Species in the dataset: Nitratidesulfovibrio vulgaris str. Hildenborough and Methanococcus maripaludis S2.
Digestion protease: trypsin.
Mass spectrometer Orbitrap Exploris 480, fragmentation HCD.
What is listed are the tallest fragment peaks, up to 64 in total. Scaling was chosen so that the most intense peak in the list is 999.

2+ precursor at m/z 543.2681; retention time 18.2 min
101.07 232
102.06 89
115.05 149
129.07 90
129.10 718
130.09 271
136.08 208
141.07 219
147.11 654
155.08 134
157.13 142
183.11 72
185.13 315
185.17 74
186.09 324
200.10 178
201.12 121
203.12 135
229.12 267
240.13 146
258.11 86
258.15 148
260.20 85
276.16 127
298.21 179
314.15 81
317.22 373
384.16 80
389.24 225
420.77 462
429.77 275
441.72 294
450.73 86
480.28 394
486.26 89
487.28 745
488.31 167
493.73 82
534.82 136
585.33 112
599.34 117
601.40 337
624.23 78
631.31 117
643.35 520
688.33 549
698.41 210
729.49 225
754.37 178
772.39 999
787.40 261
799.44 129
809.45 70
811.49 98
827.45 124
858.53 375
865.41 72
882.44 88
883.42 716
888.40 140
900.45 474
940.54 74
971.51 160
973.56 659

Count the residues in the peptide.
10 residues in total.

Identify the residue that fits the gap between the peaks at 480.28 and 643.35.
For a gap of 163.07, the match is tyrosine (Y), with residue mass 163.06.

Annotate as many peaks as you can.
y(1) (147.11); y(2) (260.20); y(3) (317.22); y(4) (480.28); y(5) (643.35); y(6) (772.39); y(7) (900.45); y(7)++ (450.73); b(2) (115.05); b(3) (186.09); b(4) (314.15); y(1)-H2O (129.10); y(1)-NH3 (130.09); y(7)-H2O (882.44); y(7)-NH3 (883.42); y(7)-H2O++ (441.72); int(YYG) (384.16); immonium Q (101.07); immonium E (102.06); immonium Y (136.08)

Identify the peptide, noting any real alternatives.
GGAQEYYGIK [0.99]
Another precursor seems to contribute: IDEKLVLEK/2 at m/z 543.83, with b(2) (229.12); y(2) (276.16); y(3) (389.24); b(4) (486.26); y(4) (488.31); b(5) (599.34); y(5) (601.40); b(6) (698.41); y(6) (729.49); b(7) (811.49); y(7) (858.53); b(8) (940.54); y(8) (973.56)